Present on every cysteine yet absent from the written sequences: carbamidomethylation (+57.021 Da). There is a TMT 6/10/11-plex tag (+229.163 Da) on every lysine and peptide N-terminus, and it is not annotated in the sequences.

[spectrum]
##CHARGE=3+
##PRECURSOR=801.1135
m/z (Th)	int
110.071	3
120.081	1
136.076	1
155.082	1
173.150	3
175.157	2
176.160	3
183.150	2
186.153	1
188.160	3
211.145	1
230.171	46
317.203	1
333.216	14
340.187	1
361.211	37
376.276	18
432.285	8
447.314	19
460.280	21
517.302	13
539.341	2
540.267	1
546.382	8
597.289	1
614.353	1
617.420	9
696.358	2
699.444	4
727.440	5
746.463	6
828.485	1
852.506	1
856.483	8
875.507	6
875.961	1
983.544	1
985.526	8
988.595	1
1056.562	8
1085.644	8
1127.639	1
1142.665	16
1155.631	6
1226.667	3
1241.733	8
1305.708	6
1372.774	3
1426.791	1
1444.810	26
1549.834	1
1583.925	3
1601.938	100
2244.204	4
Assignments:
136.076 → Y immonium
230.171 → tag ion
317.203 → b1
376.276 → y1
539.341 → y2
852.506 → y5
983.544 → y6
1305.708 → b8
1549.834 → b10
Top hit: SVSNSEKDIMAEIYK
Certainty: fairly confident
Other possibilities: none found
Formula: C97[13C]12H180N21[15N]3O33S | Calculated mass: 2400.3179 Da | Precursor mass error: +0.3 ppm | Bonds covered: 6 of 14 | Protein: Cathepsin B (CTSB, P07858) | Location: 231-245 | Residues the ladder does not order: V2-D8, A11-I13

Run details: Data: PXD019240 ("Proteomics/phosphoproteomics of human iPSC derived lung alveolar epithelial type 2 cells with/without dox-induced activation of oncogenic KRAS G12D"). The material is from Homo sapiens. The sample: strain: iPSC line with NKX2-1 GFP and SFTPC tdTomato reporters; material: iPSC-derived alveolar epithelial type 2 cells; genotype: doxycycline-inducible KRAS G12D in AAVS1; extract: whole proteome; tmt mix: doxycycline vs vehicle. Digest: trypsin. The mass spectrometer was Q Exactive HF-X. Processing: isotope clusters collapsed and converted to charge 1; other peaks left as measured.